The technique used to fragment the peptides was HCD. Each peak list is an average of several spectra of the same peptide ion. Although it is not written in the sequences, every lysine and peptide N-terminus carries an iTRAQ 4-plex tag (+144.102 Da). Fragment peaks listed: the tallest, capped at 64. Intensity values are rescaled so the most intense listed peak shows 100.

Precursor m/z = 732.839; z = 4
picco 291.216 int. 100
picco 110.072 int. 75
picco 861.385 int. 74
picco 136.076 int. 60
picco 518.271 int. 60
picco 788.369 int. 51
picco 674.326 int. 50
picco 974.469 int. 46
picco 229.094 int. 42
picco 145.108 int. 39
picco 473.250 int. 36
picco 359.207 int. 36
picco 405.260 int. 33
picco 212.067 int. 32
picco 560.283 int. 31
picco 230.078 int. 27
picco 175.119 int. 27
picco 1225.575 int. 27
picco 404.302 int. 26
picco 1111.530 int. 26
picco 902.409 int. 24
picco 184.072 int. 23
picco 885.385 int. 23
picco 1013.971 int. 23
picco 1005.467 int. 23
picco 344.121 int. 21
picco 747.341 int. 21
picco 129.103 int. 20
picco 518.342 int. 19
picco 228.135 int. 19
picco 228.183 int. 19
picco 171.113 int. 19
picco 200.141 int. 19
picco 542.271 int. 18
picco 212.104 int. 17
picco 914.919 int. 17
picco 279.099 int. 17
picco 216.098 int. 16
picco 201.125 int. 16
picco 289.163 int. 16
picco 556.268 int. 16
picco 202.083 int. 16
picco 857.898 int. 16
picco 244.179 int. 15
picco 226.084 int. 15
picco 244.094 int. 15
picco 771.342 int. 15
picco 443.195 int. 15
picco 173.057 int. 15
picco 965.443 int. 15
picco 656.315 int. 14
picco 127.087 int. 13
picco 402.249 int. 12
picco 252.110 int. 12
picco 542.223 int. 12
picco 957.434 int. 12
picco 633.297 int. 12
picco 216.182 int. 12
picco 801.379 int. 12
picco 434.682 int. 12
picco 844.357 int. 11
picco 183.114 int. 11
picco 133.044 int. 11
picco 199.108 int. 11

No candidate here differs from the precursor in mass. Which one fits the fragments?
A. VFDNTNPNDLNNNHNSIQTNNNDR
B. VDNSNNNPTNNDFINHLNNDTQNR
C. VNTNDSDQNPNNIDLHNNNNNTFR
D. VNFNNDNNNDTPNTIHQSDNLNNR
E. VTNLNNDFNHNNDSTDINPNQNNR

VDNSNNNPTNNDFINHLNNDTQNR, listed as B.

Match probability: 0.99
What each peak is:
175.12: y1
289.16: y2
518.27: y4
633.30: y5
747.34: y6
861.39: y7
974.47: y8
1111.53: y9
556.27: y9^2
1225.58: y10
857.90: y14^2
914.92: y15^2
965.44: y16^2
1013.97: y17^2
244.18: b1
359.21: b2
473.25: b3
560.28: b4
674.33: b5
788.37: b6
902.41: b7
844.36: y7-NH3
957.43: y8-NH3
1005.47: y17-NH3^2
542.27: b4-H2O
656.32: b5-H2O
771.34: b6-NH3
885.39: b7-NH3
216.18: a1
171.11: internal PT-CO
184.07: internal NS-H2O
199.11: internal PT
200.14: internal IN-CO
202.08: internal NS
212.10: internal NP
216.10: internal TN
228.14: internal IN
229.09: internal NN
230.08: internal DN
252.11: internal NH
344.12: internal NND
542.22: internal PTNND
110.07: immonium H
145.11: whole tag